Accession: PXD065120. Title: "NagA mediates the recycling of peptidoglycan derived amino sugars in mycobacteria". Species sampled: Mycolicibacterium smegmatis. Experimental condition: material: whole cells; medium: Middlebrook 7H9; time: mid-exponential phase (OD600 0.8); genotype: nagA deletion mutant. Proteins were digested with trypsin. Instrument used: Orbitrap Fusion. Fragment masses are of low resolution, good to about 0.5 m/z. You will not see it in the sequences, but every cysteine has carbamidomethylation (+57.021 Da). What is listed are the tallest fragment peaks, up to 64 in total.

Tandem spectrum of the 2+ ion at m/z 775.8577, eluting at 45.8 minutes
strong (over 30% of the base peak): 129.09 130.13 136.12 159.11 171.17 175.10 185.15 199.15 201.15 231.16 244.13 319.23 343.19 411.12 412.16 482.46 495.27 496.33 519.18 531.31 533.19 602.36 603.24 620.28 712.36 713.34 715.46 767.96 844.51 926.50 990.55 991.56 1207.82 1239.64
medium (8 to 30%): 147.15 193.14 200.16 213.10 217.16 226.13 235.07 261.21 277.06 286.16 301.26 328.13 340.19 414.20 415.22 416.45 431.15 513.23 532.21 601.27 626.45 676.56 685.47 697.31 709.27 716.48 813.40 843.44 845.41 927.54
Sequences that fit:
1) SEQDTFQIAPDGSR - 99%
Theoretical neutral mass: 1549.7009 Da
Mass error: -0.0 ppm
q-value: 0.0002
Organism: Mycolicibacterium smegmatis
Measured neutral mass: 1549.701 Da
Order not shown by the fragments: S1-E2, Q3-T5, P10-D11, G12-S13
Fragment matches: 175.10 [y1], 319.23 [y3], 531.31 [y5], 602.36 [y6], 199.15 [b2-H2O], 715.46 [y7], 990.55 [y9], 532.21 [y5 iso1], 513.23 [y5-H2O], 328.13 [b3-NH3], 843.44 [y8], 301.26 [y3-H2O], 217.16 [b2]